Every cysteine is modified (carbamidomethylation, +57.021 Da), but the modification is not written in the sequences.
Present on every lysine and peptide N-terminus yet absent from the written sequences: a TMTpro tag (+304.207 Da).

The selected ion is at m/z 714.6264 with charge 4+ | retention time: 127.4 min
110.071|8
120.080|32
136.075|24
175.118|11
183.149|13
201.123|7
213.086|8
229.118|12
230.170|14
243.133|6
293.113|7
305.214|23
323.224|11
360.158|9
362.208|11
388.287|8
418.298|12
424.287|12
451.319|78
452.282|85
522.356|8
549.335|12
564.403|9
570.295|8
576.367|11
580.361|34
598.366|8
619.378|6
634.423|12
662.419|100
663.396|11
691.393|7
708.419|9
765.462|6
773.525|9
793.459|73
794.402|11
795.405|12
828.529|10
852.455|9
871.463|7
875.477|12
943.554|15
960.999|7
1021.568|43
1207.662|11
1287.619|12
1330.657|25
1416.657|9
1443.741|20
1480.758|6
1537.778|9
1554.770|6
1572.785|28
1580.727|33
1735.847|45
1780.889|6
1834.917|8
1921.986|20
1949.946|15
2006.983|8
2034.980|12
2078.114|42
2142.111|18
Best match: FPLMLDVYELCTPELQEK with a sodium ion in place of a proton (+21.982 Da); the site is not settled, 0.90
Species: Mus musculus; Measured neutral mass: 2854.476 Da
Peaks accounted for:
451.319 y1+
580.361 y2+
708.419 y3+
1330.657 y8+
1443.741 y9+
1572.785 y10+
1735.847 y11+
1834.917 y12+
1949.946 y13+
452.282 b1+
549.335 b2+
662.419 b3+
793.459 b4+
1021.568 b6+
2034.980 b14+
691.393 y3-NH3+
1554.770 y10-H2O+
424.287 a1+
634.423 a3+
765.462 a4+
2006.983 a14+
201.123 int. LD-CO
229.118 int. LD
243.133 int. EL
293.113 int. YE
360.158 int. MLD
570.295 int. PLMLD
120.080 Imm-F
136.075 Imm-Y
305.214 tag ion

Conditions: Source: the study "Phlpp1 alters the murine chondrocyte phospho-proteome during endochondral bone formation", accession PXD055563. The sample under study is from Mus musculus. Recorded for this sample: material: chondrocytes; extract: total protein (unenriched); fraction: 12. The protein sample was treated with trypsin for digestion. Acquisition was done on Orbitrap Fusion Lumos.